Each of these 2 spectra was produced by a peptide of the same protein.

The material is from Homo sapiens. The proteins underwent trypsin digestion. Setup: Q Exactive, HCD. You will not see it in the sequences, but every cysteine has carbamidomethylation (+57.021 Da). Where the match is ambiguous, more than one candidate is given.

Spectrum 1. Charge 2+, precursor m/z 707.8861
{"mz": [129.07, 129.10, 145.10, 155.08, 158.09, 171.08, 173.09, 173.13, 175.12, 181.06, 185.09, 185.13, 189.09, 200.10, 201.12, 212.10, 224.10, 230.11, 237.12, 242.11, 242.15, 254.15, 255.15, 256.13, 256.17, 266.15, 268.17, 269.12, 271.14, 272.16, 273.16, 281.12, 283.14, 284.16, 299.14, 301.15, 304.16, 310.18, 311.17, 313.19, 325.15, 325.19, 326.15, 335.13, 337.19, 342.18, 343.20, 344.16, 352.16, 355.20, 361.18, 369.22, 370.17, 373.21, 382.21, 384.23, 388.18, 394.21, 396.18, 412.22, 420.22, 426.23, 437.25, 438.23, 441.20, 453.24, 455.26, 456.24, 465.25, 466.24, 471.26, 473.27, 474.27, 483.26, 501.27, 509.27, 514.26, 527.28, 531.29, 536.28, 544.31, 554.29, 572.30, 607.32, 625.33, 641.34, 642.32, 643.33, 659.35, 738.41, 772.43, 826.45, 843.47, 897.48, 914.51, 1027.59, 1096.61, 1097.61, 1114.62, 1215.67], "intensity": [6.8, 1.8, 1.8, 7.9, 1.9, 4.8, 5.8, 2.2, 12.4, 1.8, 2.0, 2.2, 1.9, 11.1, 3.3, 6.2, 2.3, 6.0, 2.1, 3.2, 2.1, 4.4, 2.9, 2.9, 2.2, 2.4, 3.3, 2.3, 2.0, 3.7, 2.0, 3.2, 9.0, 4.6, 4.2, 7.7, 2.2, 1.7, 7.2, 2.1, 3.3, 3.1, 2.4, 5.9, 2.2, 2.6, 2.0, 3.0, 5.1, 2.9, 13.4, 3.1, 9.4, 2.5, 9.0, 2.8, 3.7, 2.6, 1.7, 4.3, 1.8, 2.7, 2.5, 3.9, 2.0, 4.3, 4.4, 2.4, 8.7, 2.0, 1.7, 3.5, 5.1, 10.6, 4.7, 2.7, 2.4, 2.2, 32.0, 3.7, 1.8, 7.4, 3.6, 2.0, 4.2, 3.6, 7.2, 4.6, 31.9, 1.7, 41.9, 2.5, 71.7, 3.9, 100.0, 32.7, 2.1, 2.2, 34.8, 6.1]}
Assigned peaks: 175.12 (y1 +R), 304.16 (y2 +E), 361.18 (y3 +G), 474.27 (y4 +L), 531.29 (y5 +G), 659.35 (y6 +Q), 772.43 (y7 +L), 843.47 (y8 +A), 914.51 (y9 +A), 1027.59 (y10 +L), 1114.62 (y11 +S), 1215.67 (y12 +T), 129.07 (b2 +AG), 200.10 (b3 +A), 301.15 (b4 +T), 388.18 (b5 +S), 501.27 (b6 +L), 572.30 (b7 +A), 158.09 (y1-NH3), 344.16 (y3-NH3), 514.26 (y5-NH3), 641.34 (y6-H2O), 642.32 (y6-NH3), 826.45 (y8-NH3), 897.48 (y9-NH3), 1096.61 (y11-H2O), 283.14 (b4-H2O), 370.17 (b5-H2O), 483.26 (b6-H2O), 554.29 (b7-H2O), 625.33 (b8-H2O), 738.41 (b9-H2O), 273.16 (a4), 473.27 (a6), 544.31 (a7), 145.10 (int AT-CO), 155.08 (int AT-H2O), 171.08 (int TS-H2O), 173.09 (int AT), 173.13 (int SL-CO), 185.13 (int LA), 189.09 (int TS), 201.12 (int SL), 212.10 (int GAT-H2O), 230.11 (int GAT), 242.15 (int LQ), 254.15 (int SLA-H2O), 256.17 (int LAA), 272.16 (int SLA), 313.19 (int ALQ), 343.20 (int SLAA), 373.21 (int ATSL), 384.23 (int AALQ), 1097.61 (y11-H2O isotope)
ID: AGATSLAALQGLGER
Confidence: 0.99

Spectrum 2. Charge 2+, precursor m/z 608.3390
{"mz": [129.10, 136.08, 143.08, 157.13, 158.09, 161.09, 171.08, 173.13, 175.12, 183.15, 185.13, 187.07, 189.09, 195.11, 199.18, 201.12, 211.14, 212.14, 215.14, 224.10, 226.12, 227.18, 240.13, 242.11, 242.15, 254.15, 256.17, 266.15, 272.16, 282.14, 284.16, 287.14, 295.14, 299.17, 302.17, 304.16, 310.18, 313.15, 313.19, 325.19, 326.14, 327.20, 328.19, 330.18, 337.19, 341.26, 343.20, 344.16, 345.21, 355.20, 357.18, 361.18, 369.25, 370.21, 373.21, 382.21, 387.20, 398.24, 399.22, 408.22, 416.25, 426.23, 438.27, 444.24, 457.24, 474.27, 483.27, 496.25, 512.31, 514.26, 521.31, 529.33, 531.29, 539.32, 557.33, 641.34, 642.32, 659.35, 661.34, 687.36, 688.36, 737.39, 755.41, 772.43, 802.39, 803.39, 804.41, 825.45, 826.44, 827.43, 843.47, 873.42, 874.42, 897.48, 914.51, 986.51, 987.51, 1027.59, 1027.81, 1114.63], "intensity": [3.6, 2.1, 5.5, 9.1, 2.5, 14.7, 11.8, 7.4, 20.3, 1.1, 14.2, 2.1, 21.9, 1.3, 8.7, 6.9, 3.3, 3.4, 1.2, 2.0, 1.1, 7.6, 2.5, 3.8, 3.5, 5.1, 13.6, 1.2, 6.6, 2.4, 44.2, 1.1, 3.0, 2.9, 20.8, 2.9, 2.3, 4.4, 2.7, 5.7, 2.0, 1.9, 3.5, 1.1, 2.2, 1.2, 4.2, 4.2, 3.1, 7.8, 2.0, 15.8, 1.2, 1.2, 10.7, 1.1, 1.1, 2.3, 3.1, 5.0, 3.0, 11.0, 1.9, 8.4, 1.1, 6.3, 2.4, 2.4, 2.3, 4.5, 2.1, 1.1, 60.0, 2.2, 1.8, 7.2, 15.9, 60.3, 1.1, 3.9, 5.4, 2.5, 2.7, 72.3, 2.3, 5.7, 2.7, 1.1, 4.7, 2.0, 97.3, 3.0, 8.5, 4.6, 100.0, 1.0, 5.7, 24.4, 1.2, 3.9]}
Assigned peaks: 175.12 (y1 +R), 304.16 (y2 +E), 361.18 (y3 +G), 474.27 (y4 +L), 531.29 (y5 +G), 659.35 (y6 +Q), 330.18 (y6^2), 772.43 (y7 +L), 843.47 (y8 +A), 914.51 (y9 +A), 1027.59 (y10 +L), 1114.63 (y11 +S), 189.09 (b2 +TS), 302.17 (b3 +L), 373.21 (b4 +A), 444.24 (b5 +A), 557.33 (b6 +L), 158.09 (y1-NH3), 287.14 (y2-NH3), 344.16 (y3-NH3), 457.24 (y4-NH3), 514.26 (y5-NH3), 641.34 (y6-H2O), 642.32 (y6-NH3), 755.41 (y7-NH3), 825.45 (y8-H2O), 826.44 (y8-NH3), 897.48 (y9-NH3), 171.08 (b2-H2O), 284.16 (b3-H2O), 355.20 (b4-H2O), 426.23 (b5-H2O), 539.32 (b6-H2O), 161.09 (a2), 345.21 (a4), 416.25 (a5), 529.33 (a6), 143.08 (int AA), 157.13 (int LA-CO), 173.13 (int SL-CO), 185.13 (int LA), 187.07 (int GE), 201.12 (int SL), 242.15 (int LQ), 254.15 (int SLA-H2O), 256.17 (int LAA), 272.16 (int SLA), 299.17 (int LQG), 313.19 (int ALQ), 343.20 (int SLAA), 357.18 (int GLGE), 369.25 (int LAAL), 370.21 (int ALQG)
ID: TSLAALQGLGER
Confidence: 0.99

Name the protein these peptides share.
Filensin (BFSP1, Q12934).

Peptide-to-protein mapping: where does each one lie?
AGATSLAALQGLGER (36-50), TSLAALQGLGER (39-50).

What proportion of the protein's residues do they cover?
covered=15; length=665 residues; coverage=2%